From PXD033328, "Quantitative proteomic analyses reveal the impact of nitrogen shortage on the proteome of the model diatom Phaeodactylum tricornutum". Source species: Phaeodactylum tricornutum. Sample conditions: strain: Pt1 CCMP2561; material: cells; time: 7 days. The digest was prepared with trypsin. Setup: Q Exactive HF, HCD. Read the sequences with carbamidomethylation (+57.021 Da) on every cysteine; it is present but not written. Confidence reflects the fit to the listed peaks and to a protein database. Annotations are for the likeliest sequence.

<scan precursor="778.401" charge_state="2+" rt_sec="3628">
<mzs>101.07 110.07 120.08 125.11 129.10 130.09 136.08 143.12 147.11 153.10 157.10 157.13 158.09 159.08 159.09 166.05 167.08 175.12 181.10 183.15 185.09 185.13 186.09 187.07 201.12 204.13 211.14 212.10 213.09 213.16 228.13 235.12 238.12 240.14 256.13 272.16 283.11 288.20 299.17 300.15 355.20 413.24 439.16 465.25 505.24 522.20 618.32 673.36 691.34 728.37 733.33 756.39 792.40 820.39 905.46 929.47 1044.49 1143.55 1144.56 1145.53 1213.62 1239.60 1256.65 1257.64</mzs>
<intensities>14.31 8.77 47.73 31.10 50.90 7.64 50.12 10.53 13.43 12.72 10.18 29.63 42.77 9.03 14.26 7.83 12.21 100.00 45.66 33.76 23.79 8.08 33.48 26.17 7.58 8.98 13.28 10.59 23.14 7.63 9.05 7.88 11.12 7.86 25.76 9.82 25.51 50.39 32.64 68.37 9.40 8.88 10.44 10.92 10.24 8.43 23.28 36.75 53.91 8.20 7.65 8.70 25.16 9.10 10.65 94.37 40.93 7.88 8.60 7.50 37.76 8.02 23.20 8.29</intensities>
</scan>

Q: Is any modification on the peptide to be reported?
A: Negative.

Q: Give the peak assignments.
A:
* 175.12 = y1
* 618.32 = y5
* 929.47 = y8
* 1044.49 = y9
* 1143.55 = y10
* 1256.65 = y11
* 187.07 = b2
* 300.15 = b3
* 413.24 = b4
* 158.09 = y1-NH3
* 1239.60 = y11-NH3
* 159.08 = a2
* 272.16 = a3
* 101.07 = immonium Q
* 1144.56 = y10 13C

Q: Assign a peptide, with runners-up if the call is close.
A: DAILVDPVDTQVDR (0.99)

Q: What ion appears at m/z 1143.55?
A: Peak m/z 1143.55 -> y10: the last 10 residues (VDPVDTQVDR), charge 1+.

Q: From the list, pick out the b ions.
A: b2, b3 and b4.

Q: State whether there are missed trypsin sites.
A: Zero.

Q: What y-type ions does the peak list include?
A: y1, y5, y8, y9, y10 and y11.